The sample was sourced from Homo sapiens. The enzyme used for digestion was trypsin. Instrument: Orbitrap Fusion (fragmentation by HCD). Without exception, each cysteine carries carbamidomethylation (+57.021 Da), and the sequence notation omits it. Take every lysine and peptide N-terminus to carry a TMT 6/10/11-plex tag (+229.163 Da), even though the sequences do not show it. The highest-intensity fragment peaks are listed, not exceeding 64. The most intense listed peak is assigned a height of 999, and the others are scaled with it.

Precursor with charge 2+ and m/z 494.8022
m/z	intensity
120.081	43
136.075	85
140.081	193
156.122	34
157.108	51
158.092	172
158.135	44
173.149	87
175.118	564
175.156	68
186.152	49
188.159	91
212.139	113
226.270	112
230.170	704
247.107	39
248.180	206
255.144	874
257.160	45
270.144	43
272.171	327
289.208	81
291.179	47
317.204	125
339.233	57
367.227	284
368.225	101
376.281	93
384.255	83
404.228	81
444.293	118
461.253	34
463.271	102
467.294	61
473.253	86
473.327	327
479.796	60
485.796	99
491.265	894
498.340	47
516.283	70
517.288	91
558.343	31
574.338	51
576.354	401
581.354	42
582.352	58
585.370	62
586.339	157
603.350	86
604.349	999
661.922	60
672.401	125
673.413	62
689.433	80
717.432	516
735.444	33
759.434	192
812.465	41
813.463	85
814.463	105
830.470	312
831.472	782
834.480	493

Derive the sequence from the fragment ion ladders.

The neutral mass calculated from the precursor m/z 494.8022 and charge 2+ is 987.590 Da.

y series, C-terminal end first, starting from the mass of water plus a proton (19.018):
y1 175.118: +156.100 = R
y2 272.171: +97.053 = P
y4 498.340: +226.169 = maybe L/I + L/I
y5 585.370: +87.030 = S
y6 672.401: +87.031 = S
MH+ - last y ion: 316.20 = S with the terminal +229.16

Reading the b ions from the N-terminus, with a proton (1.007) as the start:
b1 317.204: +316.197 = S with the terminal +229.16
b3 491.265: +174.061 = maybe S + S
b4 604.349: +113.084 = L/I
b5 717.432: +113.083 = L/I
End of the b ladder to MH+ - H2O: 253.15 = a mass that would fit P + R

The peptide comes out as SSSILPR, calculated mass 987.592 Da. These steps cannot tell L from I.

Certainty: secure
Identified fragments:
- 604.349: b4+
- 491.265: b3+
- 255.144: y2-NH3+
- 230.170: intact tag
- 175.118: y1+
- 717.432: b5+
- 576.354: a4+
- 272.171: y2+
- 158.092: y1-NH3+
- 586.339: b4-H2O+
- 317.204: b1+
- 672.401: y6+
- 463.271: a3+
- 368.225: y3-NH3+
- 485.796: p-H2O++
- 473.253: b3-H2O+
- 289.208: a1+
- 689.433: a5+
- 585.370: y5+
- 157.108: y1-H2O+
- 498.340: y4+